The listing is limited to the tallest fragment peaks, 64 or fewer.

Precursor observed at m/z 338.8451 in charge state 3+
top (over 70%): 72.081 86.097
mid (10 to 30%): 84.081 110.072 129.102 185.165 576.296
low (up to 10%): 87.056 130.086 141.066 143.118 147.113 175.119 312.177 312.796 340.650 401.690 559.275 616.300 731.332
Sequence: IVADGHTSSK
Estimated probability: 0.99
Chemical formula: C42H71N13O16; Share of listed intensity explained: 83%; Cleavages seen: 5 of 9; Residues whose order the peaks leave open: I1-V2, H6-S9
Marked peaks:
imm. L/I	86.097
imm. V	72.081
imm. K-NH3	84.081
imm. H	110.072
a2	185.165
y1-H2O	129.102
y5	559.275
y6	616.300
y1	147.113
y7	731.332
y1-NH3	130.086
y8²⁺	401.690

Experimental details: This sample is of Saccharomyces cerevisiae origin. Cleaved with trypsin. Acquisition was done on Q Exactive.